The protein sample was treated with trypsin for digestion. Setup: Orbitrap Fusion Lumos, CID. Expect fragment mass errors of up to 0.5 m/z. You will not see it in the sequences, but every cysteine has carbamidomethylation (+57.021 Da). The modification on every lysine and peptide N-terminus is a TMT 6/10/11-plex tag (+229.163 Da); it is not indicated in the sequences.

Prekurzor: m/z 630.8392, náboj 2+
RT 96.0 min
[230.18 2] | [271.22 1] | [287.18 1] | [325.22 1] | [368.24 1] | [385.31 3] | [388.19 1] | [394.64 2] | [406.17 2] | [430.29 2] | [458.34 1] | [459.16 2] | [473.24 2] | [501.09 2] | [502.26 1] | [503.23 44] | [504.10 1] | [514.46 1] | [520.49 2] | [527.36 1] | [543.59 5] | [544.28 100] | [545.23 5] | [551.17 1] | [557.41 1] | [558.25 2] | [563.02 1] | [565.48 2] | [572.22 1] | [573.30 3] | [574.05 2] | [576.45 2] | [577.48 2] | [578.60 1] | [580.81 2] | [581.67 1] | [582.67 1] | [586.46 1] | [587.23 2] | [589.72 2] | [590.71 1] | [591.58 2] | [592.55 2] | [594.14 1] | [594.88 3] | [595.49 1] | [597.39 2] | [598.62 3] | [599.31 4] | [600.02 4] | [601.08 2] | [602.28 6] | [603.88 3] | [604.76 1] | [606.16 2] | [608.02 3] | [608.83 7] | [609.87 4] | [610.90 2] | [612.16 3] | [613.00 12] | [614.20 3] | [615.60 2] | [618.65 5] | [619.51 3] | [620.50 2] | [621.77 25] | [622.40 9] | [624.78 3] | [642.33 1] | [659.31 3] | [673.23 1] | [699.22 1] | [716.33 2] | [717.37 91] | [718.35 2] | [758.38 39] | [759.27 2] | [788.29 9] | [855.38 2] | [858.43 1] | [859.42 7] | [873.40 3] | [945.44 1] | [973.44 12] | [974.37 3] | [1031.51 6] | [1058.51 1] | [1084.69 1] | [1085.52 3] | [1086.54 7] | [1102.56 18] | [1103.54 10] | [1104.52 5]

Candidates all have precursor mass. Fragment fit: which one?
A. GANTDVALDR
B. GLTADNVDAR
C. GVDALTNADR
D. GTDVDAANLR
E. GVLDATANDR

Best fit: D
Ion matches (b and y): 5 for A, 6 for B, 6 for C, 14 for D and 5 for E.

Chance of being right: 99%
Fragment matches: 503.23 (b3) | 504.10 (b3 M+1) | 544.28 (y5) | 545.23 (y5 M+1) | 602.28 (b4) | 621.77 (p-H2O^2) | 659.31 (y6) | 717.37 (b5) | 718.35 (b5 M+1) | 758.38 (y7) | 759.27 (y7 M+1) | 788.29 (b6) | 859.42 (b7) | 873.40 (y8) | 973.44 (b8) | 1086.54 (b9)